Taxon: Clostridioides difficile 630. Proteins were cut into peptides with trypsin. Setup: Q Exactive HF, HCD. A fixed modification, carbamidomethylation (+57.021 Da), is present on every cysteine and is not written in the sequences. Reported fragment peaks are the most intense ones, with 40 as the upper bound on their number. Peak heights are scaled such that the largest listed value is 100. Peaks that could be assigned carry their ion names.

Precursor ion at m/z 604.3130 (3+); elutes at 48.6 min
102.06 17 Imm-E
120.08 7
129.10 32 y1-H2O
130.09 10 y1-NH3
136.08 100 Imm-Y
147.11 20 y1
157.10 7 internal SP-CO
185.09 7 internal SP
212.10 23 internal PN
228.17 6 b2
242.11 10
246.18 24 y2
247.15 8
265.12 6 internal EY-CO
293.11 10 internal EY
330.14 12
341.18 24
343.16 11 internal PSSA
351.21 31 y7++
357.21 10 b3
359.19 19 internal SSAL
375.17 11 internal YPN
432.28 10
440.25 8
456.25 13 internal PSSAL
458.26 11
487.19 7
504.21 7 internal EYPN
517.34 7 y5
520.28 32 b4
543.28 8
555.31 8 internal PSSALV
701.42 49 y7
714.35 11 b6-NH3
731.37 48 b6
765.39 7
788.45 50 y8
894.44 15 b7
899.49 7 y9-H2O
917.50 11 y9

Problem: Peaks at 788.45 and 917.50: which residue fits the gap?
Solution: It works out to 129.05, which fits glutamate (E) (residue mass 129.04).

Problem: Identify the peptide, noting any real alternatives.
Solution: KVEYPNYESPSSALVK
Estimated confidence: confident

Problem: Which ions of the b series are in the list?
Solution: b2, b3, b4, b6 and b7.

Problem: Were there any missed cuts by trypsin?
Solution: missed=1; after K1.

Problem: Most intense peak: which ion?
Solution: The ion Imm-Y accounts for m/z 136.08: the immonium ion of tyrosine.